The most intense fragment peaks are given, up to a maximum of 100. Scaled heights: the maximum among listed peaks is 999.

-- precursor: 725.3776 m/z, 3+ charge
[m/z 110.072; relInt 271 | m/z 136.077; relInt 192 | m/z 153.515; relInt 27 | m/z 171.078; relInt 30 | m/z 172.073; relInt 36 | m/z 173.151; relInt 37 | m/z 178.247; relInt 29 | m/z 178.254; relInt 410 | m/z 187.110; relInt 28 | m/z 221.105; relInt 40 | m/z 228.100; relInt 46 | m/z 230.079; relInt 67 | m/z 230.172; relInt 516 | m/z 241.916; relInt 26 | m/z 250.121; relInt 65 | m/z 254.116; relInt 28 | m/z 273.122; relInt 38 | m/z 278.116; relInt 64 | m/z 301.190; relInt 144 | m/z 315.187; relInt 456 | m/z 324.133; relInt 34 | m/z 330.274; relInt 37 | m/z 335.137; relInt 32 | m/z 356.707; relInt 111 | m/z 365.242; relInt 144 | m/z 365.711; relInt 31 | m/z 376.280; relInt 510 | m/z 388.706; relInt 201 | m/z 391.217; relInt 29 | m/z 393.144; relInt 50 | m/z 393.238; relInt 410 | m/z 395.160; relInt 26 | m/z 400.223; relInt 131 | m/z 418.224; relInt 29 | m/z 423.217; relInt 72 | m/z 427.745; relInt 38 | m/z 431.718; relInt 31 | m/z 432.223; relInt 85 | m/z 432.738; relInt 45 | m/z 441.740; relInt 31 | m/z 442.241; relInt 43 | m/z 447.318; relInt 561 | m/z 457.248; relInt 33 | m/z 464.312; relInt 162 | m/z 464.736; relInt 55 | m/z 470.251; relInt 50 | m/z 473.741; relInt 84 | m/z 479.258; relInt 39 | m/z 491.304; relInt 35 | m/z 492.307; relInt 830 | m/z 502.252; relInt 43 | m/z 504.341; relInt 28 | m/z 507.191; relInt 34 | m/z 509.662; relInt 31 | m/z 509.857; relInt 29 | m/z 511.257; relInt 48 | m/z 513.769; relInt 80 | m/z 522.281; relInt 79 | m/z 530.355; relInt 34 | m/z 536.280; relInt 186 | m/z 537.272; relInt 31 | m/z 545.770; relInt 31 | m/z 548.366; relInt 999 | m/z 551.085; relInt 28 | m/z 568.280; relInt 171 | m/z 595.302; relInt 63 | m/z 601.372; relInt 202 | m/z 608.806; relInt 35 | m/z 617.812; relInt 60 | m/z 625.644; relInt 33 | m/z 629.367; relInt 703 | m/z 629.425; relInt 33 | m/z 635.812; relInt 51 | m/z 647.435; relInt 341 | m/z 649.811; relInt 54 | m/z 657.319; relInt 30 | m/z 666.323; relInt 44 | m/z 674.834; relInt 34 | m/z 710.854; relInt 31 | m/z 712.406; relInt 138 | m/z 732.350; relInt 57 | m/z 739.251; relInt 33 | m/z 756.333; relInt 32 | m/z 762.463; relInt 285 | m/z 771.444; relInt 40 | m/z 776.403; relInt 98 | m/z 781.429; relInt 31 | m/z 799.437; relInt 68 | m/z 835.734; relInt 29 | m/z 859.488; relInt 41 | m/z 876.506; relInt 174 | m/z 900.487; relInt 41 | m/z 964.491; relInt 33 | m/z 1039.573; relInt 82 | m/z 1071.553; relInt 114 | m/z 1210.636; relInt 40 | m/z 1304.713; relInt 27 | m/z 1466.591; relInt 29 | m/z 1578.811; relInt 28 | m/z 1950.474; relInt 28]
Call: (tmt)-YVHM(ox)STGNYNDVTAK(tmt), probability 0.99
Formula: C89[13C]8H150N22[15N]2O30S; Precursor error: +10.6 ppm; Cleavages seen: 14 of 14; From protein: Polyphosphate kinase (ppk, B8FS05); Precursor neutral mass: 2173.111 Da; Residues the ladder does not order: none
Interpreted peaks: 110.072 immonium H, 136.077 immonium Y, 172.073 int GN, 230.079 int ND, 230.172 tag ion, 250.121 int NY-CO, 273.122 int TGN, 278.116 int NY, 315.187 b3 2+, 335.137 int GNY, 365.242 a1, 376.280 y1, 388.706 b4 2+, 393.144 int YND, 393.238 b1, 423.217 b5-H2O 2+, 432.223 b5 2+, 447.318 y2, 464.312 a2, 473.741 b6-H2O 2+, 492.307 b2, 502.252 b7-H2O 2+, 507.191 int NYND, 511.257 b7 2+, 530.355 y3-H2O, 548.366 y3, 568.280 b8 2+, 601.372 a3, 629.367 b3, 629.425 y4-H2O, 647.435 y4, 649.811 b9 2+, 712.406 b4-CH4SO, 762.463 y5, 776.403 b4, 799.437 b5-CH4SO, 859.488 y6-NH3, 876.506 y6, 900.487 b6-CH4SO, 964.491 b6, 1039.573 y7, 1071.553 b8-CH4SO, 1210.636 y9

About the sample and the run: In terms of species, the sample is from Desulfitobacterium hafniense DCB-2. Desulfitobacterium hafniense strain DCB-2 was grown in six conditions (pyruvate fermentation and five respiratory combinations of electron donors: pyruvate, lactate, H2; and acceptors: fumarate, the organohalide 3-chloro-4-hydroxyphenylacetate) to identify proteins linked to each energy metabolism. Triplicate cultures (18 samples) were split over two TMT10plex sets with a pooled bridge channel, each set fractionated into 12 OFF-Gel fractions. Sample conditions: strain: DCB-2; material: cells; extract: OFF-Gel peptide fraction; fraction: 09. Peptides were generated by digestion with trypsin. For these measurements the instrument was Orbitrap Fusion Lumos and fragmentation was done by HCD.